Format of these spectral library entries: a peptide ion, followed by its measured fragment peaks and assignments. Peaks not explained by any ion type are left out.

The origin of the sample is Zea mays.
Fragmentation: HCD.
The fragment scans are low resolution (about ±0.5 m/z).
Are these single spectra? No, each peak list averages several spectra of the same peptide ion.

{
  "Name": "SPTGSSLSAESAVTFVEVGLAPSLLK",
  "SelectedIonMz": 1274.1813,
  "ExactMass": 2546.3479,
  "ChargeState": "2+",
  "x": [147.07, 157.07, 185.02, 258.11, 286.10, 325.07, 343.11, 373.15, 430.20, 499.11, 517.19, 557.24, 558.30, 602.33, 628.32, 630.29, 699.18, 717.43, 780.49, 798.39, 799.55, 897.53, 917.41, 1026.54, 1027.57, 1174.51, 1373.76, 1472.92, 1473.87],
  "h": [11.9, 12.0, 18.2, 10.4, 12.3, 17.1, 17.1, 14.6, 15.8, 15.3, 17.8, 100.0, 30.4, 21.0, 46.8, 13.6, 18.9, 20.7, 19.7, 45.3, 22.7, 18.3, 18.6, 21.1, 16.7, 11.0, 18.3, 16.1, 12.5],
  "annotation": ["y1", "a2", "b2", "a3", "b3", "b4-18", "b4", "y3", "b5", "b6-18", "b6", "y5", "y5 13C", "a7", "y6", "b7", "b8-18", "b8", "y8-18", "y8", "y8 13C", "y9", "b10", "y10", "y10 13C", "b13", "y13", "y14", "y14 13C"]
}
Confidence in the match: high, 99%

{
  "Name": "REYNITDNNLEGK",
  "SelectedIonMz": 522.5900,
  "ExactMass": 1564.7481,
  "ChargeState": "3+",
  "x": [147.17, 204.18, 258.21, 286.21, 315.23, 333.31, 421.28, 428.32, 449.34, 450.33, 535.39, 546.34, 560.45, 563.32, 564.31, 648.45, 674.46, 675.48, 676.44, 677.42, 789.52, 790.49, 890.54, 891.50],
  "h": [9.9, 14.3, 2.9, 8.0, 10.3, 8.6, 4.8, 3.6, 14.3, 3.3, 16.2, 6.4, 6.5, 100.0, 28.1, 24.6, 11.9, 4.8, 22.1, 9.0, 23.4, 8.0, 19.3, 8.4],
  "annotation": ["y1", "y2", "a2", "b2", "y3-18", "y3", "a3", "y4-18", "b3", "b3 13C", "a4", "b4-17", "y5", "b4", "b4 13C", "a5", "y6", "y6 13C", "b5", "b5 13C", "y7", "y7 13C", "y8", "y8 13C"]
}
Confidence in the match: high, 99%